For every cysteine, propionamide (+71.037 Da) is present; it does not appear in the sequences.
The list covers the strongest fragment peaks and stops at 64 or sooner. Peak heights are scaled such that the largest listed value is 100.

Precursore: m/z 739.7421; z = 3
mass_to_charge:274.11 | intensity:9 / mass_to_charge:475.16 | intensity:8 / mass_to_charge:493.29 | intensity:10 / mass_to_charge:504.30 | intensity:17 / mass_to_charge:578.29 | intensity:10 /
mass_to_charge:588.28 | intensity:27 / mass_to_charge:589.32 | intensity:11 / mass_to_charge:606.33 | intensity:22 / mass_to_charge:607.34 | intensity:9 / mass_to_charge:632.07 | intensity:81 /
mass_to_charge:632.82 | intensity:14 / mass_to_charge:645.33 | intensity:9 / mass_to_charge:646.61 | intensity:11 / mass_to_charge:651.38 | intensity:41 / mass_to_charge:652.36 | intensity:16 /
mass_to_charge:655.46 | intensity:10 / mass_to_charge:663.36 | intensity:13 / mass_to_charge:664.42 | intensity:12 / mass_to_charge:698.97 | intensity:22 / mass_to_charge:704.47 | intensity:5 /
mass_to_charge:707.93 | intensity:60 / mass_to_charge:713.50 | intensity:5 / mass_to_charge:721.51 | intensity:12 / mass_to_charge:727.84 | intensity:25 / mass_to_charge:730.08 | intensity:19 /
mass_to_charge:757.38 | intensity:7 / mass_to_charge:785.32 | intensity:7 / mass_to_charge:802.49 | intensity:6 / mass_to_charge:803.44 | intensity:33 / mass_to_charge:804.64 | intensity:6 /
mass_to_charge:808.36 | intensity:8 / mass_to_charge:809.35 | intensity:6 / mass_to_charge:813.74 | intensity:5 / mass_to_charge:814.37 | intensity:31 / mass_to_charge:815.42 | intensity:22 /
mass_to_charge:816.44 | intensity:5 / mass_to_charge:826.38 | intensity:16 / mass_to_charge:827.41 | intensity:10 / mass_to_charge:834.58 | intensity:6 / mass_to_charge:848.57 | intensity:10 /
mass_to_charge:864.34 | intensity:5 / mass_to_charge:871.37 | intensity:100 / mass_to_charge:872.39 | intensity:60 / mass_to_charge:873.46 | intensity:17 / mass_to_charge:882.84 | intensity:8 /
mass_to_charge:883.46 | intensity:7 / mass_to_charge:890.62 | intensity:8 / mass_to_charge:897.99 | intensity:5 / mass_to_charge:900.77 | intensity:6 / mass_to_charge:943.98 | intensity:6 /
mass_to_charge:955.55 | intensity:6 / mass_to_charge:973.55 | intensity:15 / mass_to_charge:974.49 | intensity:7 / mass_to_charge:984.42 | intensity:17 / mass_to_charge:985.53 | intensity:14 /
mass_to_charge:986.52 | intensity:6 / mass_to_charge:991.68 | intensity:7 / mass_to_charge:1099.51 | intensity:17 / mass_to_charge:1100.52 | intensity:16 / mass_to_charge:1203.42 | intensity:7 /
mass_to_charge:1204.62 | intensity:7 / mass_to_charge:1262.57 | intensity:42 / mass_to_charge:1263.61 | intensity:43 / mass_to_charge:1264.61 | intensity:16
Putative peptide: FEQVSLVSPVGTGGTGLGLSIAK
Reliability: 0.90
Chemical formula: C99H165N25O32 | Monoisotopic mass: 2216.2052 Da | Precursor mass error: -0.4 ppm | Intensity explained: 33% | Bond coverage: 10 of 22
Peaks accounted for:
mz,ion
588.28,y6
973.55,y11
707.93,y16++
757.38,y17++
814.37,y18++
504.30,b4
704.47,b6
803.44,b7
890.62,b8
651.38,b13++
900.77,b19++
943.98,b20++
955.55,y11-H2O
655.46,y15-H2O++
698.97,y16-H2O++
848.57,y19-H2O++
897.99,y20-H2O++
785.32,b7-H2O
721.51,b15-H2O++
991.68,b21-H2O++
589.32,y6 M+1
804.64,b7 M+1
974.49,y11 M+1

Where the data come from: Proteins were digested with trypsin. For these measurements the instrument was LTQ Orbitrap Velos and fragmentation was done by CID. Fragment tolerance: 0.5 m/z.